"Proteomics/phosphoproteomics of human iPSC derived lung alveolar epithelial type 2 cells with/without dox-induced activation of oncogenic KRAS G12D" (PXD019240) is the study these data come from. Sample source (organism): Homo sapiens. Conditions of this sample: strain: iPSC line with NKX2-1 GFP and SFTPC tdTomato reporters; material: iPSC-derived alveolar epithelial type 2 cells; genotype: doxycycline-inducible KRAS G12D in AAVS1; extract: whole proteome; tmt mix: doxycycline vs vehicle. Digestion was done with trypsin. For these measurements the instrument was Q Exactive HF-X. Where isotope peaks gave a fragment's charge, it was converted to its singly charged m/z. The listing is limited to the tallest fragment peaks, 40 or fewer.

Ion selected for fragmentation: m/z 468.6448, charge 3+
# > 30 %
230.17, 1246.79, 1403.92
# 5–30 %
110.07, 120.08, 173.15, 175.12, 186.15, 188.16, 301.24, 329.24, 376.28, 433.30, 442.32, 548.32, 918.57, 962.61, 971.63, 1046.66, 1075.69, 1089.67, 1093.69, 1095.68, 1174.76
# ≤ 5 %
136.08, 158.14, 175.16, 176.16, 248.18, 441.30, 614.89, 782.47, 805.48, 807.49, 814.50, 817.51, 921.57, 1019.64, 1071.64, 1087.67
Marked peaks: {"y1 +K[TMT6plex]": 376.28, "y2 +G": 433.30, "y3 +D": 548.32, "y5 +GK[TMT6plex]": 962.61, "y6 +L": 1075.69, "b1 +[TMT6plex]-V": 329.24, "b2 +L": 442.32, "b5 +GK[TMT6plex]D": 971.63, "a1": 301.24, "precursor": 1403.92, "intact tag": 230.17}
Top hit: [TMT6plex]-VLGK[TMT6plex]DGK[TMT6plex]
Probability: 0.99
Molecular formula: C55[13C]12H117N12[15N]3O16
Calculated monoisotopic mass: 1402.9116 Da
Mass error: +0.7 ppm
Matched intensity: 49%
Backbone bonds with an ion: 5 of 6
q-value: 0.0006
Precursor neutral mass: 1402.913 Da